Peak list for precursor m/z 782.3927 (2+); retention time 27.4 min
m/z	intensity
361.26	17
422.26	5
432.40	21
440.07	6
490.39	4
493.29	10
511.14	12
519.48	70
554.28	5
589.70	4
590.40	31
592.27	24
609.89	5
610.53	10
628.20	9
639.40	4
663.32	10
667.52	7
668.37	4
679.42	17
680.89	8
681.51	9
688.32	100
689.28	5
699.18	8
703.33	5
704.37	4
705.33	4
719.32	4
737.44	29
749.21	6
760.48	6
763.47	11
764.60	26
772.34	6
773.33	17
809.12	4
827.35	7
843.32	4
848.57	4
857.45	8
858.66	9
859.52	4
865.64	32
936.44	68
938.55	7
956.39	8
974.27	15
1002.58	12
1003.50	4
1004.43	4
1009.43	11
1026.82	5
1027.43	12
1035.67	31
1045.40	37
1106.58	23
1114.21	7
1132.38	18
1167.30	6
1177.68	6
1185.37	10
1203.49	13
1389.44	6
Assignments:
361.26 y3 +GER
432.40 y4 +A
519.48 y5 +S
590.40 y6 +A
737.44 y7 +F
865.64 y8 +Q
936.44 y9 +A
1035.67 y10 +V
1106.58 y11 +A
1177.68 y12 +A
688.32 y14++ +PT
628.20 b7
827.35 b9 +AQ
1045.40 b11 +FA
1203.49 b13 +SA
719.32 y7-H2O
848.57 y8-NH3
679.42 y14-H2O++
511.14 b6-H2O
610.53 b7-H2O
681.51 b8-H2O
773.33 parent-H2O++
Interpretation: STPTAAVAQFASAGER
Reliability: high
Mods: none
Precursor mass error: +1.3 ppm
Matched intensity: 63%
Backbone bonds with an ion: 11 of 15
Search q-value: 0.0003
Residues the ladder does not order: S1-T2, P3-T4, G14-R16

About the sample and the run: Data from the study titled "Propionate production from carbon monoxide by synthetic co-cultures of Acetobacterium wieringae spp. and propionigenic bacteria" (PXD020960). Species in the dataset: Acetobacterium wieringae and Anaerotignum neopropionicum DSM 3847. Sample details: strain: Acetobacterium wieringae strain JM + Anaerotignum neopropionicum DSM 3847; material: cell pellet; treatment: carbon monoxide with 20 mM acetate; medium: basal medium with 1 mM formate, 0.1 g/L yeast extract, 20 mM acetate, CO/N2/CO2 (50:30:20) headspace; time: day 4; extract: SDS lysate, in-gel trypsin digest; fraction: gel slice 1. The digest was prepared with trypsin. Acquired on LTQ Orbitrap with CID. Fragment masses are of low resolution, good to about 0.5 m/z.